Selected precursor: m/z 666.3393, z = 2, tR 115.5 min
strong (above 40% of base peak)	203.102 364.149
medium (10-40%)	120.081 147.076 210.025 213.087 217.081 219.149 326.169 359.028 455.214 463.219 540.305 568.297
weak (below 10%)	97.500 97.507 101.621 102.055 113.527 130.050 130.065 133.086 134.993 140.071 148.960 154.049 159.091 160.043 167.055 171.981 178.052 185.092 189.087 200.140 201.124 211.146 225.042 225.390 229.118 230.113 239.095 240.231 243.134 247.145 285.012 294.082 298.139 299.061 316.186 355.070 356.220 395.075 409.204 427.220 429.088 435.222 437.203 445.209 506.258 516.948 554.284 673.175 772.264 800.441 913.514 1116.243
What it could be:
- SEFVVPDLELPS: tentative, 55%
- anything else: tentative, 45%
Precursor neutral mass: 1330.664 Da
Assigned peaks: immonium E (102.055), immonium F (120.081), y2-H2O (185.092), a2 (189.087), int DL-CO (201.124), y2 (203.102), int LP (211.146), int PD (213.087), b2 (217.081), int FV-CO (219.149), int DL (229.118), int LE (243.134), int FV (247.145), y3 (316.186), int PDL (326.169), int LEL (356.220), b3 (364.149), y4-H2O (427.220), a4 (435.222), b4-H2O (445.209), int PDLE (455.214), b4 (463.219), y5-H2O (540.305), int PDLEL (568.297)

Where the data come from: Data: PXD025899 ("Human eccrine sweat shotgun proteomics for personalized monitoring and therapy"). This sample is of Homo sapiens origin. Sample conditions: run type: pooled QC. Digestion enzyme: trypsin. MS2 spectra: HCD, acquired on Q Exactive Plus.